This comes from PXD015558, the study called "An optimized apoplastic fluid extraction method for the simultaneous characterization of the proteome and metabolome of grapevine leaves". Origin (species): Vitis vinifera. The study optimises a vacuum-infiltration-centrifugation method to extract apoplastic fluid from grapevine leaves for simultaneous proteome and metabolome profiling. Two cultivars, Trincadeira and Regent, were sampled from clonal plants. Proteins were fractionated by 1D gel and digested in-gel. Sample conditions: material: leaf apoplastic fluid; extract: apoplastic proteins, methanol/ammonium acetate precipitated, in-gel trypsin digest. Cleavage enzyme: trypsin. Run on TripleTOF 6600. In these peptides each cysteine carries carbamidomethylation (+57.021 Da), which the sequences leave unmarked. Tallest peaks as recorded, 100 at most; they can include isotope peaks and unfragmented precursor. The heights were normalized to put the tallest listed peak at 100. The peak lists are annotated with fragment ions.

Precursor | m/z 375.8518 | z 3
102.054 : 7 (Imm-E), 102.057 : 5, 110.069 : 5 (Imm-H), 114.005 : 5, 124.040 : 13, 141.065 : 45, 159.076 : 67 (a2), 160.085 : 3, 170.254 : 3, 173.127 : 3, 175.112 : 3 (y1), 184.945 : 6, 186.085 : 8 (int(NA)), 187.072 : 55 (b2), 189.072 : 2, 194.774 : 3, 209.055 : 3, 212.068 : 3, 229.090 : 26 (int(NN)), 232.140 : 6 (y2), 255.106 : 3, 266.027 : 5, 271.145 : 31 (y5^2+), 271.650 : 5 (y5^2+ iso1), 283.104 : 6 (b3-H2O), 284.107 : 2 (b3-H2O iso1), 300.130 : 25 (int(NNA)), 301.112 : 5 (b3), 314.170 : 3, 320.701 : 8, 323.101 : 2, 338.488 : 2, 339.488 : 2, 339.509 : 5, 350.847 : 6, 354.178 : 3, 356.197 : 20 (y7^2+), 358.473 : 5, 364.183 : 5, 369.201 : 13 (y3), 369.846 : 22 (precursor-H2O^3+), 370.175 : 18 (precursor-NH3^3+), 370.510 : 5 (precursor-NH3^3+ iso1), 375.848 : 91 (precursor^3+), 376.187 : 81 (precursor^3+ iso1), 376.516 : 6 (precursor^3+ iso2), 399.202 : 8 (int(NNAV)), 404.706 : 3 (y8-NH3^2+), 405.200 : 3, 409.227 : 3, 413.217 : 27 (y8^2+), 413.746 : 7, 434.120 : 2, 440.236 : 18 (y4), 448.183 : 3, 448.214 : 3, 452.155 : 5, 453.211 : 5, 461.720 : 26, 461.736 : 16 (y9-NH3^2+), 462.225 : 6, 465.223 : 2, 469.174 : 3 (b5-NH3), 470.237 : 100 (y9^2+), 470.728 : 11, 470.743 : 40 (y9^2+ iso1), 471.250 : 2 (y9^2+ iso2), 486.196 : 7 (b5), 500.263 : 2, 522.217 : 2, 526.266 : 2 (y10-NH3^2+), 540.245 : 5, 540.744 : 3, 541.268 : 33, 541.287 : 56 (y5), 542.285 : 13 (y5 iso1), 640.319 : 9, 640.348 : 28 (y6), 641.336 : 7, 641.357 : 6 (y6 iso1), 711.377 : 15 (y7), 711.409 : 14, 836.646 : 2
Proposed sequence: GENNAVTAHGR - secure
Monoisotopic mass: 1124.5323 Da
Error: +1.1 ppm
Matched intensity: 74%
Backbone bonds with an ion: 9 of 10
Measured neutral mass: 1124.534 Da
Order not fixed by the main ion series: G1-E2